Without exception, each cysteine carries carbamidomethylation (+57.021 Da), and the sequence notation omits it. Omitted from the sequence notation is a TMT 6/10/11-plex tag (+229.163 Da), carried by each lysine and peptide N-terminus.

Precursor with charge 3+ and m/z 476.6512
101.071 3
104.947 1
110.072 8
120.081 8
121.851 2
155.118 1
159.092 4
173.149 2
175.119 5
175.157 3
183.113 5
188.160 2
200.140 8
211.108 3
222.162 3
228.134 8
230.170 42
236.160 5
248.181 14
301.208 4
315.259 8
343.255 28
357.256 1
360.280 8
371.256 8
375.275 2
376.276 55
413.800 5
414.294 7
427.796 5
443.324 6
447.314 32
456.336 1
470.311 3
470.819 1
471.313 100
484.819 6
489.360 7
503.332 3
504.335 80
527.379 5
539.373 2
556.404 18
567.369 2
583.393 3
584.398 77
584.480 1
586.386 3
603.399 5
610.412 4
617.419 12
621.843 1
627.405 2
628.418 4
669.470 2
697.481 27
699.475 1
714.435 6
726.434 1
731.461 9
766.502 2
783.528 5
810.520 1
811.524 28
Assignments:
  376.276 y1 +K
  447.314 y2 +A
  504.335 y3 +G
  617.419 y4 +L
  731.461 y5 +N
  343.255 b1 +L
  471.313 b2 +Q
  584.398 b3 +I
  697.481 b4 +L
  811.524 b5 +N
  714.435 y5-NH3
  567.369 b3-NH3
  315.259 a1
  556.404 a3
  783.528 a5
  200.140 int LN-CO
  228.134 int LN
  101.071 Q immonium
  230.170 cleaved tag
Suggested sequence: LQILNLGAK, 99%
Chemical formula: C60[13C]8H120N14[15N]2O16; Precursor mass error: +2.8 ppm; Share of listed intensity explained: 76%; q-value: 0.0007; From protein: AP-3 complex subunit beta-1 (AP3B1, O00203); Protein's organism: Homo sapiens

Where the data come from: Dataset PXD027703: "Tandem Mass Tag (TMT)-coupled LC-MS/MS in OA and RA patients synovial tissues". The sample was prepared from Homo sapiens. The sample: run type: fraction series; material: synovial tissue; mixed groups: rheumatoid arthritis pools and osteoarthritis pools; extract: high pH reversed-phase peptide fraction. The digesting enzyme was trypsin. Instrument: Q Exactive, HCD.